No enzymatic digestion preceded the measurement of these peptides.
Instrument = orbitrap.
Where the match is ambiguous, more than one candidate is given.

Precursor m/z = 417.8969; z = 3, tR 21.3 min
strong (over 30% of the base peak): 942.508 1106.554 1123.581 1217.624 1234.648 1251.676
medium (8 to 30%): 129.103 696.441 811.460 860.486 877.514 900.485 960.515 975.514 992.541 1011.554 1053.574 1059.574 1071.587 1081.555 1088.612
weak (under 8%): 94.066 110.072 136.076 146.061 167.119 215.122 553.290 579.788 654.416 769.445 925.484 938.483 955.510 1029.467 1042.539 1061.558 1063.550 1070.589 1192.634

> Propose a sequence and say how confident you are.
KMDINRRRY (0.99)

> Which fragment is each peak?
136.076 (imm(Y)), 553.290 (y8-H2O++), 860.486 (y6-NH3), 877.514 (y6), 975.514 (y7-NH3), 992.541 (y7), 1053.574 (b8-NH3), 1070.589 (b8), 1106.554 (y8-NH3), 1123.581 (y8), 1251.676 (parent)

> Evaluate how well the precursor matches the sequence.
Error in ppm: +1.8 (calculated m/z 417.8961).

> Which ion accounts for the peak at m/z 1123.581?
The peak at m/z 1123.581 belongs to y8, i.e. the last 8 residues (MDINRRRY), charge 1+.